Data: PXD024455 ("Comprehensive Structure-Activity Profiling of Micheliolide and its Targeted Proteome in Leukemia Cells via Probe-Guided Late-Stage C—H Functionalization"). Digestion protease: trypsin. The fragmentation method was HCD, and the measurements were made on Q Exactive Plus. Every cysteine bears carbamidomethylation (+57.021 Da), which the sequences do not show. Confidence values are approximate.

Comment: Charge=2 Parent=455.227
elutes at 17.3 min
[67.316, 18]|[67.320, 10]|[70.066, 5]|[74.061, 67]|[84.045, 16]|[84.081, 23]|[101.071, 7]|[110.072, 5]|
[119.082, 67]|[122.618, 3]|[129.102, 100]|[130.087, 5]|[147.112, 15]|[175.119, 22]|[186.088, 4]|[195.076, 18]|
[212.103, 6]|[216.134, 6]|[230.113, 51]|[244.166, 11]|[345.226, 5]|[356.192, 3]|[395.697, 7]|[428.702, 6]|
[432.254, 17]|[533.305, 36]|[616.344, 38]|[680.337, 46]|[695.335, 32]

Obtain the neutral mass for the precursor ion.
With 1.00728 as the proton mass, (m/z − 1.00728) × 2 = 908.439 Da.

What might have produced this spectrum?
TQM[Oxidation]TSAVR
Confidence: 99%

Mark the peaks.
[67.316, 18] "unassigned"|[67.320, 10] "unassigned"|[70.066, 5] "unassigned"|[74.061, 67] "a1"|[84.045, 16] "Q-NH3 immonium"|[84.081, 23] "unassigned"|[101.071, 7] "Q immonium"|[110.072, 5] "unassigned"|
[119.082, 67] "unassigned"|[122.618, 3] "unassigned"|[129.102, 100] "unassigned"|[130.087, 5] "unassigned"|[147.112, 15] "unassigned"|[175.119, 22] "y1"|[186.088, 4] "unassigned"|[195.076, 18] "unassigned"|
[212.103, 6] "b2-H2O"|[216.134, 6] "unassigned"|[230.113, 51] "b2"|[244.166, 11] "unassigned"|[345.226, 5] "y3"|[356.192, 3] "unassigned"|[395.697, 7] "y7-H2O 2+"|[428.702, 6] "unassigned"|
[432.254, 17] "y4"|[533.305, 36] "y5"|[616.344, 38] "y6-CH4SO"|[680.337, 46] "y6"|[695.335, 32] "unassigned"

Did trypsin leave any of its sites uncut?
Zero missed sites.

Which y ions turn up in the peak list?
y1, y3, y4, y5 and y6.